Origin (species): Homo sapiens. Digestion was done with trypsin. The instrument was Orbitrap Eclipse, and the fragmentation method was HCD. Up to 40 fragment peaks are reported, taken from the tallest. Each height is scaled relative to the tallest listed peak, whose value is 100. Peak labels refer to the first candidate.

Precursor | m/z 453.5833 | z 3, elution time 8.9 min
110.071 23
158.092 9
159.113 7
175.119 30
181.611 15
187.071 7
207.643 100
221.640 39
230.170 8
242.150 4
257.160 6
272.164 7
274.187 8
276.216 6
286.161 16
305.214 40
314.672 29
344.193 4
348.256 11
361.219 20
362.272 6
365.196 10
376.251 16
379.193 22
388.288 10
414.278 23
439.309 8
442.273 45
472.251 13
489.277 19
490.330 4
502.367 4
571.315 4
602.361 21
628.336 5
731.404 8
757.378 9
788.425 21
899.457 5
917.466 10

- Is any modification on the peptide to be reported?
  Yes, it has a TMTpro tag on the N-terminus.

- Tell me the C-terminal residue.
  R, that is, arginine.

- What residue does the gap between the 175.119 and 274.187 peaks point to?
  Subtraction gives 99.068, which matches the residue mass of valine (V) (99.068).

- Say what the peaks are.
  y1 +R (175.119), y2 +V (274.187), y3 +S (361.219), y4 +Q (489.277), y5 +L (602.361), y6 +E (731.404), y7 +G (788.425), y8 +E (917.466), b1 +[+304.2071]-H (442.273), b1++ (221.640), b2 +E (571.315), b2++ (286.161), b3 +G (628.336), b3++ (314.672), b4 +E (757.378), b4++ (379.193), y1-NH3 (158.092), y2-NH3 (257.160), y3-NH3 (344.193), y4-NH3 (472.251), y8-H2O (899.457), a1 (414.278), int EG (187.071), int LQ (242.150), imm. H (110.071), tag ion (305.214)

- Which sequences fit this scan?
  [+304.2071]-HEGELQSVR (firm, 99%)